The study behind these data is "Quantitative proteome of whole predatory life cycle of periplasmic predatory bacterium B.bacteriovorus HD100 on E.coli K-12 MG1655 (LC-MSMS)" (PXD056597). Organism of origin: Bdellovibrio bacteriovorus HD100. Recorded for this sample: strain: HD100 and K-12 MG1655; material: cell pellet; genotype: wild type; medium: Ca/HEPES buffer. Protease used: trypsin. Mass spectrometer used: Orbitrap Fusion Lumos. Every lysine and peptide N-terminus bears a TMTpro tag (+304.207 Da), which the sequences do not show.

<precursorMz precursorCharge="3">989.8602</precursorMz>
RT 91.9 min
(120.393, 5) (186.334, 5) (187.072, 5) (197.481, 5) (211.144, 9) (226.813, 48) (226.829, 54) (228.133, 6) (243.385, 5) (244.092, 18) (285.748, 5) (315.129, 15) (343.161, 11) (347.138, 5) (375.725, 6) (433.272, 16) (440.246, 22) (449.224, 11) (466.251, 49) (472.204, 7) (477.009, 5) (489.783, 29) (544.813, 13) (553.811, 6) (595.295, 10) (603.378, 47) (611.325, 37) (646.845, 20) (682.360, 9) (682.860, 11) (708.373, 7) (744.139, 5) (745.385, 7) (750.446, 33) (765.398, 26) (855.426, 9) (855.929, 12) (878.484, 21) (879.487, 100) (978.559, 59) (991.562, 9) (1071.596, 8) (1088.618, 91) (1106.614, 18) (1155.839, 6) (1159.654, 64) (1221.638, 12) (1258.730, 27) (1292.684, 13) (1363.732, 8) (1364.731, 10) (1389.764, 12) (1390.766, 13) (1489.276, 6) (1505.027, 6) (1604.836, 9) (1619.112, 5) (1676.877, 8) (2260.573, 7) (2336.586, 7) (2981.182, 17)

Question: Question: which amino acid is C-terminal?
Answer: R (arginine).

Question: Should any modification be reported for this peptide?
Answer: No, none to report.

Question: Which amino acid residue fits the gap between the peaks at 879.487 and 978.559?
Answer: The difference is 99.072, which corresponds to valine (V), residue mass 99.068.

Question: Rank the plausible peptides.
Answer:
1. QGLFEVQDAASQMVAPLLGIEPGHR, very strong

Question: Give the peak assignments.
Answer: 466.251 y4; 595.295 y5; 708.373 y6; 765.398 y7; 878.484 y8; 991.562 y9; 1088.618 y10; 544.813 y10^2; 1159.654 y11; 1258.730 y12; 1389.764 y13; 433.272 b1; 603.378 b3; 750.446 b4; 879.487 b5; 978.559 b6; 1106.614 b7; 1221.638 b8; 1292.684 b9; 449.224 y4-NH3; 1071.596 y10-NH3; 187.072 internal DA; 211.144 internal PL; 228.133 internal VQ; 244.092 internal QD; 315.129 internal QDA; 343.161 internal VQD; 347.138 internal SQM; 472.204 internal EVQD; 1390.766 y13 iso1

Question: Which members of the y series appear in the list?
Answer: y4, y5, y6, y7, y8, y9, y10, y11, y12 and y13.

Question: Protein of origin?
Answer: Putative sun protein (sun, Q6MNX6), residues 196 to 220.

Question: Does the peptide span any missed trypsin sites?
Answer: None were missed.